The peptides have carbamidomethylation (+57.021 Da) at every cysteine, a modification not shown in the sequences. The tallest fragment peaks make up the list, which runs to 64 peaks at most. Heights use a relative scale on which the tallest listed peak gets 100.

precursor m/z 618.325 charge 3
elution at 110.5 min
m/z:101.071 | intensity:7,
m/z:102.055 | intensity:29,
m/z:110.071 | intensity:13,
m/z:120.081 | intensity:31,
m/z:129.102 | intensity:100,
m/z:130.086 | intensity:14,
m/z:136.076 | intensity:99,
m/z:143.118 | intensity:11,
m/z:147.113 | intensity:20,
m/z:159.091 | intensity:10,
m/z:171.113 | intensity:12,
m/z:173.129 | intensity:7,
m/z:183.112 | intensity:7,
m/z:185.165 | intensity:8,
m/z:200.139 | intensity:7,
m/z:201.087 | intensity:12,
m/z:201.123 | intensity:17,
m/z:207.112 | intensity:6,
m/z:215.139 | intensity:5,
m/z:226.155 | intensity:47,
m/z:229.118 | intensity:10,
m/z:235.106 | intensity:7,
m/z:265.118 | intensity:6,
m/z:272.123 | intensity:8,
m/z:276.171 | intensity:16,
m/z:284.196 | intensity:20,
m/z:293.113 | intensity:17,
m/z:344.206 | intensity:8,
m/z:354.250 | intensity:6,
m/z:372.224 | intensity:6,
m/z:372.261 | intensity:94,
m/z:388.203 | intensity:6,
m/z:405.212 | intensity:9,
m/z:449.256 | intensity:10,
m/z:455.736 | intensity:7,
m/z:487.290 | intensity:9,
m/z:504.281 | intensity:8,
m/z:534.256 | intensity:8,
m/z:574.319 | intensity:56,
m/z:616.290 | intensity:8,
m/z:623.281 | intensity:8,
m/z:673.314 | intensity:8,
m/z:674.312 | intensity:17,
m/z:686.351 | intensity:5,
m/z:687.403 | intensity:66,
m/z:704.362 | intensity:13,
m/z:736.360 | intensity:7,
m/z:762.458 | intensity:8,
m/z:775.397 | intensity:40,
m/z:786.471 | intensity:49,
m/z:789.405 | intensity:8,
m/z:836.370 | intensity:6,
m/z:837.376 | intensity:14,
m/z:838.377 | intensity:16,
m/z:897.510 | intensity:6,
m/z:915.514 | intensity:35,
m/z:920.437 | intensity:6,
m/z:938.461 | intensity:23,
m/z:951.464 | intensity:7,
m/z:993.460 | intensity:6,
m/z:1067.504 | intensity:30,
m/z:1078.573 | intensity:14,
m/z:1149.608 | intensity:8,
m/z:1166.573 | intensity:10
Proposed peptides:
  FKEVAEAYEVLSDPKK, 0.99
PTMs: none
Molecular formula: C85H133N19O27
Explained intensity: 84%
Protein's organism: Homo sapiens
Residues whose order the peaks leave open: F1-K2, A5-E6, P14-K15
Peak labels: {"147.113": "y1", "372.261": "y3", "487.290": "y4", "574.319": "y5", "687.403": "y6", "344.206": "y6++", "786.471": "y7", "915.514": "y8", "1078.573": "y9", "1149.608": "y10", "789.405": "y14++", "276.171": "b2", "405.212": "b3", "504.281": "b4", "704.362": "b6", "775.397": "b7", "388.203": "b7++", "938.461": "b8", "1067.504": "b9", "534.256": "b9++", "1166.573": "b10", "129.102": "y1-H2O", "130.086": "y1-NH3", "354.250": "y3-H2O", "897.510": "y8-H2O", "449.256": "y8-H2O++", "686.351": "b6-H2O", "143.118": "internal VA-CO", "171.113": "internal VA", "173.129": "internal LS-CO", "183.112": "internal LS-H2O", "201.087": "internal AE", "201.123": "internal LS", "207.112": "internal AY-CO", "226.155": "internal PK", "229.118": "internal EV", "235.106": "internal AY", "265.118": "internal YE-CO", "272.123": "internal AEA", "293.113": "internal YE", "102.055": "imm(E)", "120.081": "imm(F)", "136.076": "imm(Y)"}
Looks chimeric with: HNLEELEQVVYKPQK (3+, m/z 618.66): y3 372.224, b5 623.281, b6 736.360, b8 993.460

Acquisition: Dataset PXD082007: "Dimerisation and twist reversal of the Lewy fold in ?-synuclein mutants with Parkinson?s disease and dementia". The sample was prepared from Homo sapiens. The proteins had been digested by trypsin. The spectra were recorded with HCD fragmentation.